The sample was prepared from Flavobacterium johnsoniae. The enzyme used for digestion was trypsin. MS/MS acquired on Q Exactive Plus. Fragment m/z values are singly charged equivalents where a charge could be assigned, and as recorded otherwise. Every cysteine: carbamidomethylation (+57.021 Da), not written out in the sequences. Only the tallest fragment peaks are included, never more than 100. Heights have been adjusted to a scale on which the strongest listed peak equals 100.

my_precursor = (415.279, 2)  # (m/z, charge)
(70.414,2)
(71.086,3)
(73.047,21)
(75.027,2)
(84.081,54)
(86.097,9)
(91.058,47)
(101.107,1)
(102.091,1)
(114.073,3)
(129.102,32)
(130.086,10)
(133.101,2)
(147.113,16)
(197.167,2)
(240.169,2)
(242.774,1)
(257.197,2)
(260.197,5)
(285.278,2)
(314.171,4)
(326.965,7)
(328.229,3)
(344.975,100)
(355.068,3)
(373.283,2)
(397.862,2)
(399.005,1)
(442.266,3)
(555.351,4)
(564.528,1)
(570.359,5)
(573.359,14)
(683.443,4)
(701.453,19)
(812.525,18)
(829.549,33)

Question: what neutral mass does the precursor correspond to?
828.543 Da, obtained as 2 × (m/z − 1.00728).

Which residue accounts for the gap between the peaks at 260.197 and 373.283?
Gap of 113.086 observed, consistent with residue mass 113.084 for leucine or isoleucine (L/I).

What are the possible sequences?
KKAEILK
How sure: 99%
Alternative assignments: nothing close

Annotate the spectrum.
Imm-K-NH3	84.081
Imm-L/I	86.097
a1	101.107
y1-H2O	129.102
y1-NH3	130.086
y1	147.113
b2-NH3	240.169
b2	257.197
y2	260.197
int(AEI)	314.171
y3	373.283
int(KAEI)	442.266
y5-H2O	555.351
b5	570.359
y5	573.359
b6	683.443
y6	701.453
parent	829.549

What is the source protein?
Periplasmic chaperone PpiD (SAMN05444388_101527, A0A1M6QR55), residues 575 to 581; it is shared, with other genes numbering 1.

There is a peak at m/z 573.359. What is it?
That's y5 at m/z 573.359, in other words the last 5 residues (AEILK), charge 1+.

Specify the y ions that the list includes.
y1, y2, y3, y5 and y6.

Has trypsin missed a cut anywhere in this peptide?
The count is 2, after K1 and K2.